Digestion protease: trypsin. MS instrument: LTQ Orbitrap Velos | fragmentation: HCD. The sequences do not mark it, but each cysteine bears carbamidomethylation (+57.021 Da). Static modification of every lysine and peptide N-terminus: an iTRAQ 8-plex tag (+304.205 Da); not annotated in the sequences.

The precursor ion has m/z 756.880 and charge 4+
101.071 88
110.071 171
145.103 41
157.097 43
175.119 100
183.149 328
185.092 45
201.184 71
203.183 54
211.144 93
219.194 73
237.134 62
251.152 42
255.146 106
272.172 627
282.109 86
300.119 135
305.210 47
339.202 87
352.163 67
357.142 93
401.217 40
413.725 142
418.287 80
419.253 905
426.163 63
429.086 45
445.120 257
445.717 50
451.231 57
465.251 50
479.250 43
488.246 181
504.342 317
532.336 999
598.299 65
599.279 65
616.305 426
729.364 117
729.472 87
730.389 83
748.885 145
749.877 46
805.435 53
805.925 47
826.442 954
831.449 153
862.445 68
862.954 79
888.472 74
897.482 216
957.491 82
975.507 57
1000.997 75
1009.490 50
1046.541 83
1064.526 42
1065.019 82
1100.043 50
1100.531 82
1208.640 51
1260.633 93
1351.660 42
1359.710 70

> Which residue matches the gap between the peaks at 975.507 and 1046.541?
The gap amounts to 71.034; the matching residue is alanine (A) at residue mass 71.037.

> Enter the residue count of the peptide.
The peptide has 25 residues.

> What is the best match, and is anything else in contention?
NLPSDGSAVDVHINM(+15.99)EQAPIQSEPR, 99%

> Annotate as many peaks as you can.
m/z 101.071: imm. Q
m/z 110.071: imm. H
m/z 157.097: int. PS-CO
m/z 175.119: y1
m/z 183.149: int. LP-CO
m/z 185.092: int. PS
m/z 211.144: int. LP
m/z 237.134: int. VH
m/z 251.152: int. HI
m/z 255.146: y2-NH3
m/z 272.172: y2
m/z 282.109: int. PSD-H2O
m/z 300.119: int. PSD
m/z 305.210: cleaved tag
m/z 339.202: int. PIQ
m/z 352.163: int. DVH
m/z 357.142: int. PSDG
m/z 401.217: y3
m/z 413.725: y7++
m/z 419.253: b1
m/z 451.231: int. VDVH
m/z 465.251: int. DVHI
m/z 488.246: y4
m/z 504.342: a2
m/z 532.336: b2
m/z 598.299: y5-H2O
m/z 599.279: y5-NH3
m/z 616.305: y5
m/z 748.885: b12++
m/z 805.435: b13++
m/z 805.925: b13++ isotope
m/z 826.442: y7
m/z 831.449: b5
m/z 862.445: b14++
m/z 862.954: b14++ isotope
m/z 888.472: b6
m/z 897.482: y8
m/z 957.491: b7-H2O
m/z 975.507: b7
m/z 1046.541: b8
m/z 1064.526: b17++
m/z 1065.019: b17++ isotope
m/z 1100.043: b18++
m/z 1100.531: b18++ isotope
m/z 1260.633: b10
m/z 1351.660: y12-CH4SO
m/z 1359.710: b11

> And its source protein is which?
Large proline-rich protein BAG6 (Bag6, Q6MG49, Rattus norvegicus), residues 139 to 163 (not unique: other genes encoding it, 1).